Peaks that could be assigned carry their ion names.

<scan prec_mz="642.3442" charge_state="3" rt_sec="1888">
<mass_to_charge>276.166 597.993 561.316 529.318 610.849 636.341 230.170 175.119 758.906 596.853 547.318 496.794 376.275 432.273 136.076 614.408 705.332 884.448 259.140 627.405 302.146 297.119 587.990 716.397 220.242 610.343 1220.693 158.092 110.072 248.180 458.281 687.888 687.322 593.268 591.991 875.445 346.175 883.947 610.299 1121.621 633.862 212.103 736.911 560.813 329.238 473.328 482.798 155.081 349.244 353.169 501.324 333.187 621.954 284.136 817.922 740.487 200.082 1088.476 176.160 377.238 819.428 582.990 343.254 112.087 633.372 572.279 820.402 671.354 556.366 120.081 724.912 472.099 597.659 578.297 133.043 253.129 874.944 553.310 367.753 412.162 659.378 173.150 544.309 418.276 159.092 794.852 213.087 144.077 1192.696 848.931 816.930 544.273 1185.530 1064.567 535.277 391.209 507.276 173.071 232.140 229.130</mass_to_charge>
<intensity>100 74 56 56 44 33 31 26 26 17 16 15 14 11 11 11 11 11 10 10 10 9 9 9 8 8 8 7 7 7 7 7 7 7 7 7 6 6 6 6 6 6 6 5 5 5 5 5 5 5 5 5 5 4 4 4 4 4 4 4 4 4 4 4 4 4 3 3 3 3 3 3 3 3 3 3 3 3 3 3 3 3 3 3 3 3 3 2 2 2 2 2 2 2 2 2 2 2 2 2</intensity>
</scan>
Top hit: no peptide assigned

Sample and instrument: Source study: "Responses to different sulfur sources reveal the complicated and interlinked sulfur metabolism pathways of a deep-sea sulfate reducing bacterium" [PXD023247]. The biological material was derived from Oceanidesulfovibrio marinus. Sample details: run type: fraction series; strain: CS1; material: cells. Proteins were cut into peptides with trypsin. The instrument was Q Exactive Plus, and the fragmentation method was HCD.